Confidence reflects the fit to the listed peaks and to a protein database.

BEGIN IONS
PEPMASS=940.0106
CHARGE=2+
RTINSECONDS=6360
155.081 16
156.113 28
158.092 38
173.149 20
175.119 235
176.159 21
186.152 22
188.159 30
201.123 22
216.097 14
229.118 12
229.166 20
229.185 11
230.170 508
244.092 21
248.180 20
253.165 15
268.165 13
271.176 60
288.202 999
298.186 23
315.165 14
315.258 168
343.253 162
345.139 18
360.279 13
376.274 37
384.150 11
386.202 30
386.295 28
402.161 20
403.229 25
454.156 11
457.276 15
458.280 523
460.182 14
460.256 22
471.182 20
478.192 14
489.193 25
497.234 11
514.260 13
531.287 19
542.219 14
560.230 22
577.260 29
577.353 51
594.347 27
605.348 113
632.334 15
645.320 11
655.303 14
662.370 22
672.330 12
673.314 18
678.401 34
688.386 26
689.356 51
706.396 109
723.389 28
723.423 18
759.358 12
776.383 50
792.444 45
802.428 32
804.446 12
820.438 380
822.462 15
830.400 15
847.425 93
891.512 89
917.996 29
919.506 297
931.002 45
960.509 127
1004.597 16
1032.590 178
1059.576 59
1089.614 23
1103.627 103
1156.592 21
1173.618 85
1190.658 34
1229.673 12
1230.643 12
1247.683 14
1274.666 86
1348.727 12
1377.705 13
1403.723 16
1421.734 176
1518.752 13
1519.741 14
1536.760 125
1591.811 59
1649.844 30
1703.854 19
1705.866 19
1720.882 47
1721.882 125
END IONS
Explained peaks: 175.119 = y1 +R; 288.202 = y2 +I; 403.229 = y3 +D; 531.287 = y4 +Q; 632.334 = y5 +T; 689.356 = y6 +G; 776.383 = y7 +S; 847.425 = y8 +A; 960.509 = y9 +L; 1059.576 = y10 +V; 1173.618 = y11 +N; 1274.666 = y12 +T; 1421.734 = y13 +F; 1536.760 = y14 +D; 343.253 = b1 +(tmt)-I; 458.280 = b2 +D; 605.348 = b3 +F; 706.396 = b4 +T; 820.438 = b5 +N; 919.506 = b6 +V; 1032.590 = b7 +L; 1103.627 = b8 +A; 1190.658 = b9 +S; 1247.683 = b10 +G; 1348.727 = b11 +T; 1591.811 = b13 +QD; 158.092 = y1-NH3; 271.176 = y2-NH3; 386.202 = y3-NH3; 514.260 = y4-NH3; 672.330 = y6-NH3; 759.358 = y7-NH3; 830.400 = y8-NH3; 1156.592 = y11-NH3; 1403.723 = y13-H2O; 1518.752 = y14-H2O; 1519.741 = y14-NH3; 688.386 = b4-H2O; 802.428 = b5-H2O; 1229.673 = b10-H2O; 1230.643 = b10-NH3; 315.258 = a1; 577.353 = a3; 678.401 = a4; 792.444 = a5; 891.512 = a6; 1004.597 = a7; 931.002 = parent-H2O^2+; 201.123 = internal-DI-CO; 216.097 = internal-TN; 229.118 = internal-DI; 244.092 = internal-QD; 315.165 = internal-TNV; 345.139 = internal-TQD; 402.161 = internal-GTQD; 478.192 = internal-DFTN; 230.170 = tag ion
Likeliest peptide: (tmt)-IDFTNVLASGTQDIR
P(correct): 0.99
Modified residues: a TMT 6/10/11-plex tag on the N-terminus
Molecular formula: C79[13C]4H136N21[15N]O27
Theoretical neutral mass: 1878.0050 Da
Precursor error: +0.9 ppm
Intensity explained: 85%
Cleavages seen: 14 of 14
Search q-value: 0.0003
From protein: LD44914p (Dmel\CG1635, Q95TK5)

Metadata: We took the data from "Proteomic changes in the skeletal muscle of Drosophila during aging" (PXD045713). The sample comes from Drosophila melanogaster. Conditions of this sample: run type: fraction series; strain: w1118; material: thorax (skeletal muscle), male; mixed conditions: age 1 week and 8 weeks; fraction: 3. Proteolytic enzyme: trypsin. Instrument and fragmentation method: Orbitrap Fusion, HCD.